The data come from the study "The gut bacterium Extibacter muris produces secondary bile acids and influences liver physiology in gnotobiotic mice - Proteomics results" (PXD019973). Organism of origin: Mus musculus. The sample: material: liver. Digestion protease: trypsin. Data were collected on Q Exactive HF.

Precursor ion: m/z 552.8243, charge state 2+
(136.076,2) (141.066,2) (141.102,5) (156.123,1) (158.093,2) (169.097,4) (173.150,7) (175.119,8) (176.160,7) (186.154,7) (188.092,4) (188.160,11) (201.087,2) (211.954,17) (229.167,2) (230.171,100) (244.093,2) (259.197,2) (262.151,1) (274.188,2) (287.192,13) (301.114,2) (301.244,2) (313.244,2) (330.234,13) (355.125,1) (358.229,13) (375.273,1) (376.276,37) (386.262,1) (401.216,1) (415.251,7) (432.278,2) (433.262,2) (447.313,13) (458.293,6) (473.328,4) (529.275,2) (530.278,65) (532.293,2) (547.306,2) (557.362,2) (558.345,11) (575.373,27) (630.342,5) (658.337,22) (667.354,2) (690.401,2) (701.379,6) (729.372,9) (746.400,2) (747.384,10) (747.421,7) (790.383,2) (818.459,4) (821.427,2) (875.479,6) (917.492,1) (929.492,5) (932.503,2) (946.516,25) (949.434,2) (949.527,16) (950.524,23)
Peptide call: [TMT6plex]-GAGDQAK[TMT6plex]
ID confidence: confident, 99%
Competing matches: nothing close
Calculated mass: 1103.6341 Da | Source protein: Mitochondrial antiviral-signaling protein (Mavs, Q8VCF0) | Precursor neutral mass: 1103.634 Da | Residues the ladder does not order: none
Assignments:
(136.076,2)[?] (141.066,2)[?] (141.102,5)[?] (156.123,1)[?] (158.093,2)[?] (169.097,4)[?] (173.150,7)[?] (175.119,8)[?] (176.160,7)[?] (186.154,7)[?] (188.092,4)[?] (188.160,11)[?] (201.087,2)[?] (211.954,17)[?] (229.167,2)[?] (230.171,100)[whole tag] (244.093,2)[internal DQ] (259.197,2)[a1] (262.151,1)[?] (274.188,2)[?] (287.192,13)[b1] (301.114,2)[internal GDQ] (301.244,2)[?] (313.244,2)[?] (330.234,13)[a2] (355.125,1)[?] (358.229,13)[b2] (375.273,1)[?] (376.276,37)[y1] (386.262,1)[?] (401.216,1)[y6-NH3 2+] (415.251,7)[b3] (432.278,2)[?] (433.262,2)[?] (447.313,13)[y2] (458.293,6)[?] (473.328,4)[?] (529.275,2)[?] (530.278,65)[b4] (532.293,2)[?] (547.306,2)[?] (557.362,2)[y3-H2O] (558.345,11)[y3-NH3] (575.373,27)[y3] (630.342,5)[a5] (658.337,22)[b5] (667.354,2)[?] (690.401,2)[y4] (701.379,6)[a6] (729.372,9)[b6] (746.400,2)[?] (747.384,10)[?] (747.421,7)[y5] (790.383,2)[?] (818.459,4)[y6] (821.427,2)[?] (875.479,6)[?] (917.492,1)[?] (929.492,5)[?] (932.503,2)[?] (946.516,25)[?] (949.434,2)[?] (949.527,16)[?] (950.524,23)[?]